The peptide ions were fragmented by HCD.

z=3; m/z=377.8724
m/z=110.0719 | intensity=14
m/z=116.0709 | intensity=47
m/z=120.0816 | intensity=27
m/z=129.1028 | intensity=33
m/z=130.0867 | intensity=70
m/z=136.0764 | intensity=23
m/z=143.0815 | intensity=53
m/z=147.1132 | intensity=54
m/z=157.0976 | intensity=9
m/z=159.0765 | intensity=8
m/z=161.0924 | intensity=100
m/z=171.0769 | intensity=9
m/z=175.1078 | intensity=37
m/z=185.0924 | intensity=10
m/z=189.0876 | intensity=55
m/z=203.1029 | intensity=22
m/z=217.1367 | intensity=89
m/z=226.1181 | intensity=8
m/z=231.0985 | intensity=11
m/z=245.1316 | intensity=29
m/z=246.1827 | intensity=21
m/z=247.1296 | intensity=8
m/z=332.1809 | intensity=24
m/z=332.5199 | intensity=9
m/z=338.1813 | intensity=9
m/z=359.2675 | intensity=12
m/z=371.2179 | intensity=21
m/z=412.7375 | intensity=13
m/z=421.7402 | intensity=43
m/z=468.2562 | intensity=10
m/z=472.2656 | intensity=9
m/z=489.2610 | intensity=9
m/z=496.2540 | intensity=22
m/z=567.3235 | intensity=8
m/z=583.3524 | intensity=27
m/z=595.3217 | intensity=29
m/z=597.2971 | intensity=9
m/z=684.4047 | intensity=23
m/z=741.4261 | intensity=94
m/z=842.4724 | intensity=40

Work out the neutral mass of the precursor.
1130.595 Da, obtained as 3 × (m/z − 1.00728).

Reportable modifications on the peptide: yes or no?
The answer is no.

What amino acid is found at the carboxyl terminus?
It is lysine (K).

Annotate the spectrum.
147.1132 is y1 | 246.1827 is y2 | 359.2675 is y3 | 583.3524 is y5 | 684.4047 is y6 | 741.4261 is y7 | 371.2179 is y7++ | 842.4724 is y8 | 421.7402 is y8++ | 472.2656 is y9++ | 189.0876 is b2 | 129.1028 is y1-H2O | 130.0867 is y1-NH3 | 412.7375 is y8-H2O++ | 171.0769 is b2-H2O | 161.0924 is a2 | 159.0765 is TG internal | 175.1078 is TT-CO internal | 185.0924 is TT-H2O internal | 203.1029 is TT internal | 338.1813 is SHL internal | 110.0719 is immonium H

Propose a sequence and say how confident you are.
TSTTGTSHLVK (prob. 0.99)